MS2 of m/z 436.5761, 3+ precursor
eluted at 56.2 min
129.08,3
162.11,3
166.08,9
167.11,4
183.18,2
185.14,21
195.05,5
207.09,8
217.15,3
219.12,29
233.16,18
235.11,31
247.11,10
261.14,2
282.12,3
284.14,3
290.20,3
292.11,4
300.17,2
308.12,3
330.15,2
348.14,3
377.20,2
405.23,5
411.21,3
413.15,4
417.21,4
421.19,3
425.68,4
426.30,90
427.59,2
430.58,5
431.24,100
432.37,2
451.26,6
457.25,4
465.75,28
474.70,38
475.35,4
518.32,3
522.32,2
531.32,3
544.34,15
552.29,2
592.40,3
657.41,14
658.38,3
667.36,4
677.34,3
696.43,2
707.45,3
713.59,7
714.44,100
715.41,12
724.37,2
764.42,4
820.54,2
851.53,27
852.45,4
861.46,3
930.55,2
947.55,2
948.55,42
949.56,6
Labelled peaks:
- 185.14: y1
- 219.12: a2
- 247.11: b2
- 300.17: y2
- 426.30: y7^2+
- 431.24: y3
- 432.37: y3 isotope
- 457.25: b4
- 465.75: y8-H2O^2+
- 474.70: y8^2+
- 531.32: y9^2+
- 544.34: y4
- 657.41: y5
- 658.38: y5 isotope
- 714.44: y6
- 715.41: y6 isotope
- 764.42: b7
- 851.53: y7
- 852.45: y7 isotope
- 948.55: y8
- 949.56: y8 isotope
Top candidate: VFIPHGLIMDR[Label:13C(6)15N(4)], probability 0.99
Mods: a heavy SILAC label on R11
Theoretical neutral mass: 1306.7095 Da
Precursor mass error: -2.3 ppm
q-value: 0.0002
Protein match: Hypoxanthine-guanine phosphoribosyltransferase (HPRT1, P00492)
Protein positions: 35-45
Species: Homo sapiens
Measured neutral mass: 1306.706 Da
Order not fixed by the main ion series: V1-F2

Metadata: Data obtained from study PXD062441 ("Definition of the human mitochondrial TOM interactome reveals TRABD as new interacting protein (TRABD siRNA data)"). Organism(s): Homo sapiens. The study maps the human mitochondrial TOM complex interactome and identifies TRABD as a new interactor. In this dataset, HEK293 cells were treated with TRABD siRNA or non-targeting siRNA, SILAC labelled, and lysates were mixed to measure the effect of TRABD knockdown on the cellular proteome, in four biological replicates with a label switch. The sample: strain: HEK293 Flp-In T-REx; material: whole cell lysate; medium: SILAC DMEM high glucose with 10% dialyzed FBS; time: 72 h after siRNA transfection; silac mix: TRABD siRNA versus non-targeting siRNA. Digest: trypsin. The instrument was Orbitrap Ascend, and the fragmentation method was HCD. The fragment scans are low resolution (about ±0.5 m/z).